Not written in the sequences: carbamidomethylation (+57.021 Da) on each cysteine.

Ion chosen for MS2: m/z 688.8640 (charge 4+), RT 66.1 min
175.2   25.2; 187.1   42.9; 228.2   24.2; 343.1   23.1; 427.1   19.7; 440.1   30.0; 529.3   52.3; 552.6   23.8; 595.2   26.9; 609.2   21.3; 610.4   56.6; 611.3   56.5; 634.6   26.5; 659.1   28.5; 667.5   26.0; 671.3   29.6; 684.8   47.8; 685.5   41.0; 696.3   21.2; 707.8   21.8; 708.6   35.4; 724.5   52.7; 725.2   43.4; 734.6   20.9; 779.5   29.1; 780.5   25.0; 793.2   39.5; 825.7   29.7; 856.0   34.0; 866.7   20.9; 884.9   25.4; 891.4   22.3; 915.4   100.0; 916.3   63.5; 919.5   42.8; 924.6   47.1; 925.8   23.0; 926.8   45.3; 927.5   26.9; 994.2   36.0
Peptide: RAVLLNVSAPFHCALMAPAAEAMRR
P(correct): 0.99
Molecular formula: C119H198N38O31S3; Share of listed intensity explained: 49%; Backbone bonds with an ion: 13 of 24; Observed mass: 2751.427 Da
Fragment matches: y1 at 175.2, y10^2 at 552.6, y13^2 at 724.5, y14^2 at 793.2, y14^3 at 529.3, y15^2 at 866.7, y16^2 at 915.4, y16^3 at 610.4, y18^2 at 994.2, y19^3 at 696.3, b2 at 228.2, b4 at 440.1, b6 at 667.5, b8^2 at 427.1, b9 at 924.6, b15^2 at 825.7, b16^2 at 891.4, b17^2 at 926.8, b9 13C at 925.8

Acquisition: The sample was prepared from Methylorubrum extorquens PA1. The study examines how rare-earth elements such as La3+ regulate methanol dehydrogenases and other proteins in the phyllosphere bacterium Methylobacterium extorquens PA1. Proteomes of bacteria recovered from Arabidopsis thaliana leaves (in planta) were compared with those of bacteria grown on plates, and La3+-regulated proteins were identified in defined media. Recorded for this sample: strain: PA1; material: bacterial cells. The protease used was trypsin. Acquisition: HCD on Orbitrap Fusion. Fragments were measured at unit resolution, so match them within 0.5 m/z.